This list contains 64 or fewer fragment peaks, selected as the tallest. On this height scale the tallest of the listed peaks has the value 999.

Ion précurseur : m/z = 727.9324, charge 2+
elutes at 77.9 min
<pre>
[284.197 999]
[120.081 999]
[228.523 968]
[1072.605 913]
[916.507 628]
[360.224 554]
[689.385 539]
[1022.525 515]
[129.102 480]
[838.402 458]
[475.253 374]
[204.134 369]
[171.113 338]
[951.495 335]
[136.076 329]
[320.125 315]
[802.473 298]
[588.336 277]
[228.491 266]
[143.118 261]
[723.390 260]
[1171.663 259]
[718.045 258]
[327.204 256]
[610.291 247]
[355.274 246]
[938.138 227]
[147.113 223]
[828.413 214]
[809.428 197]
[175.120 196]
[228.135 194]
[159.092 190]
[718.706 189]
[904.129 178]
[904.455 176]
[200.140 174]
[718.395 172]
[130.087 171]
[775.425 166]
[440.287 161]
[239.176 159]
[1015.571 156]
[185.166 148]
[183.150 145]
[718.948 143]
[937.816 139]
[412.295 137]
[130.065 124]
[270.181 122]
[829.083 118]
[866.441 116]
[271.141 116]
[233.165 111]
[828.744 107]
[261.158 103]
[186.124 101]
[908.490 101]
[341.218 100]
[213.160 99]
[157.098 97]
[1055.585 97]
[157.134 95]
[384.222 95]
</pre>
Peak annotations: 204.13 y1 +K[Carbamidomethyl] | 360.22 y3 +GV | 475.25 y4 +D | 588.34 y5 +L | 689.39 y6 +T | 802.47 y7 +L | 916.51 y8 +N | 1015.57 y9 +V | 1072.61 y10 +G | 1171.66 y11 +V | 171.11 b2 +LG | 284.20 b3 +L | 440.29 b5 +VG | 186.12 y1-18 | 1055.59 y10-17 | 143.12 a2 | 412.30 a5 | 270.18 internal GLV | 271.14 internal GVN | 327.20 internal VNL | 384.22 internal GVNL
Best candidate: LGLVGVNLTLDGVK[Carbamidomethyl] - doubtful or LGLVGVNLTLD[Carbamidomethyl]GVK - doubtful
Observed mass: 1453.850 Da

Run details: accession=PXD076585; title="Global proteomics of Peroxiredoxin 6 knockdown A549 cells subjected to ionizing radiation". Origin (species): Homo sapiens. The study asks which proteome changes make Peroxiredoxin 6 (PRDX6) knockdown A549 lung cancer cells more sensitive to ionizing-radiation-induced cell death. Cells were given PRDX6 knockdown, 4 Gy ionizing radiation, or both, and profiled by global proteomics. Cells lysed in TEAB/SDC, reduced with TCEP, alkylated with iodoacetamide, trypsin-digested, SDC removed with TFA, desalted; 500 ng on a PepMap C18 nanoLC, 100 min gradient, Orbitrap Exploris 480, DDA Top40 with HCD. Digestion was done with trypsin. Setup: Orbitrap Exploris 480, HCD.